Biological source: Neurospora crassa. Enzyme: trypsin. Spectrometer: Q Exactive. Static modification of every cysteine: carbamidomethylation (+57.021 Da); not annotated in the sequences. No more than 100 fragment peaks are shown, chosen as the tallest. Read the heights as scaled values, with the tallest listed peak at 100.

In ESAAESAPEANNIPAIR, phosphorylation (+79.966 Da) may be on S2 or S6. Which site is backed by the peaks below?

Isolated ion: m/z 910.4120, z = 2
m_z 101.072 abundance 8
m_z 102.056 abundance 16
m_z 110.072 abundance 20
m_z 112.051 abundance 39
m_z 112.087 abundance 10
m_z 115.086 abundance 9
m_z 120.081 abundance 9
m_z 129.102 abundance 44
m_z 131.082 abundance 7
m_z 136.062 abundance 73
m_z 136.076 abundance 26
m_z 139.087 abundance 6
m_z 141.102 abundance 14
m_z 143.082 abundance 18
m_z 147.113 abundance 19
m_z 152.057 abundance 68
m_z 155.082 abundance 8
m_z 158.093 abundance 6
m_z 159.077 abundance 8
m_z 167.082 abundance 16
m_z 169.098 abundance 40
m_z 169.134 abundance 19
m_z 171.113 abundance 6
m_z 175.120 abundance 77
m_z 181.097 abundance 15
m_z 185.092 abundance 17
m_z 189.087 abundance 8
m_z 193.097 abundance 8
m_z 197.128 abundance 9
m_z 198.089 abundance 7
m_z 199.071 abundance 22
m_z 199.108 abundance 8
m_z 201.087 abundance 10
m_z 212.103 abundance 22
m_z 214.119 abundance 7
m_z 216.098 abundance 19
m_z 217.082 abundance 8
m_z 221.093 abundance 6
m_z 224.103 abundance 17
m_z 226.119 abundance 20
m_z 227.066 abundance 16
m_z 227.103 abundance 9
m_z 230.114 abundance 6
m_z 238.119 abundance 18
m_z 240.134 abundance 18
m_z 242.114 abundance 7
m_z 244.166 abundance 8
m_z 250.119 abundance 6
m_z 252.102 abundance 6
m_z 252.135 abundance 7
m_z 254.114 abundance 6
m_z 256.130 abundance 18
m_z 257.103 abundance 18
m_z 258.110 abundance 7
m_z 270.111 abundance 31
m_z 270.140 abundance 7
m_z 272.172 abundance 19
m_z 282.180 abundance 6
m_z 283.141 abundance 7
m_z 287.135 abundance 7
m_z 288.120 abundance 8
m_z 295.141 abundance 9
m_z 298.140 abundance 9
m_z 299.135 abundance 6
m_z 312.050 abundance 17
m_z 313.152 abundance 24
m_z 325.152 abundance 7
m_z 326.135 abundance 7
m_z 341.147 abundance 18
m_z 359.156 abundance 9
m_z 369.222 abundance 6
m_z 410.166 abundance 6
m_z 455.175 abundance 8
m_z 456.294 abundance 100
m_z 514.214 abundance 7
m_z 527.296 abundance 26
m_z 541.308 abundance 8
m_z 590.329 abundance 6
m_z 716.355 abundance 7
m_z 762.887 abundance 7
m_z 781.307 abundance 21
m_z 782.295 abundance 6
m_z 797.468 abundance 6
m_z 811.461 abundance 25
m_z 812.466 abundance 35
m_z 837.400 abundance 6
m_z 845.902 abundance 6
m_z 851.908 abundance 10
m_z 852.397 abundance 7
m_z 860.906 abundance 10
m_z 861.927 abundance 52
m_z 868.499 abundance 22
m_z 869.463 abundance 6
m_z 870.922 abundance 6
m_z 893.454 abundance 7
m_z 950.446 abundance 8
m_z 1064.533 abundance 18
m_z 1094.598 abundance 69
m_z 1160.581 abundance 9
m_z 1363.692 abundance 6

S6 accounts for b2 at 217.082, b3 at 288.120 and b4 at 359.156, which S2 cannot do. The residue carrying it is S6: ESAAES(+79.97)APEANNIPAIR.

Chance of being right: 0.99
Peak identities: 456.294 (y4); 175.120 (y1); 1094.598 (y10); 270.111 (b3-H2O); 199.071 (b2-H2O); 212.103 (SAA-H2O internal); 868.499 (y8); 341.147 (b4-H2O); 102.056 (a1); 112.087 (immonium R-NH3); 359.156 (b4); 298.140 (APE internal); 217.082 (b2); 288.120 (b3); 189.087 (a2); 797.468 (y7); 230.114 (SAA internal); 158.093 (y1-NH3); 1363.692 (y13-H3PO4); 845.902 (y16^2); 282.180 (IPA internal)